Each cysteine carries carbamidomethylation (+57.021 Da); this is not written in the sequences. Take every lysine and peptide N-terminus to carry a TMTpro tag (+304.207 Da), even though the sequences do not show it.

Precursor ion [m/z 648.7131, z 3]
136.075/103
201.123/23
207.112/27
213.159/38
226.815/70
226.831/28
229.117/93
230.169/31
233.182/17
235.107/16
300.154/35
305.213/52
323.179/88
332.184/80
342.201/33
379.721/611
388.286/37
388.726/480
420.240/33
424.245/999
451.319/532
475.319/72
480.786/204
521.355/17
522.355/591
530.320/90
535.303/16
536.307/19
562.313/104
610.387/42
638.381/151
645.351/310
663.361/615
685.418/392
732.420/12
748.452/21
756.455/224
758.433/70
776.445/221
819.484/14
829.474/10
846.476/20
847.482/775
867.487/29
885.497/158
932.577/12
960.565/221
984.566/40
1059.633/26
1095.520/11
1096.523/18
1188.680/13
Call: DAATIALVEAYAK
Est. probability: 0.99
PTMs: only the fixed ones
Elemental formula: C76[13C]14H148N16[15N]4O26
Bonds covered: 11 of 12
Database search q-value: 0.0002
Source protein: Aconitate hydratase (acnA, Q6MIH9)
Residues: 332-344
Protein's organism: Bdellovibrio bacteriovorus
Order not fixed by the main ion series: none
Peaks accounted for:
136.075/103 = immonium Y
201.123/23 = internal VE-CO
207.112/27 = internal AY-CO
213.159/38 = internal LV
226.815/70 = ?
226.831/28 = ?
229.117/93 = internal VE
230.169/31 = ?
233.182/17 = ?
235.107/16 = internal AY
300.154/35 = internal VEA
305.213/52 = intact tag
323.179/88 = ?
332.184/80 = ?
342.201/33 = internal LVE
379.721/611 = ?
388.286/37 = ?
388.726/480 = ?
420.240/33 = b1+
424.245/999 = ?
451.319/532 = y1+
475.319/72 = ?
480.786/204 = ?
521.355/17 = ?
522.355/591 = y2+
530.320/90 = ?
535.303/16 = ?
536.307/19 = ?
562.313/104 = b3+
610.387/42 = ?
638.381/151 = ?
645.351/310 = b4-H2O+
663.361/615 = b4+
685.418/392 = y3+
732.420/12 = ?
748.452/21 = a5+
756.455/224 = y4+
758.433/70 = b5-H2O+
776.445/221 = b5+
819.484/14 = a6+
829.474/10 = b6-H2O+
846.476/20 = ?
847.482/775 = b6+
867.487/29 = y5-H2O+
885.497/158 = y5+
932.577/12 = a7+
960.565/221 = b7+
984.566/40 = y6+
1059.633/26 = b8+
1095.520/11 = ?
1096.523/18 = ?
1188.680/13 = b9+

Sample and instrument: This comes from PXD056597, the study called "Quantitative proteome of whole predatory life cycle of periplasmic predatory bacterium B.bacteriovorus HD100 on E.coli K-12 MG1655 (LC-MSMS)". Source organism: Bdellovibrio bacteriovorus HD100. Recorded for this sample: strain: HD100 and K-12 MG1655; material: cell pellet; genotype: wild type; medium: Ca/HEPES buffer. For digestion, trypsin was used. Note that the instrument was Orbitrap Fusion Lumos.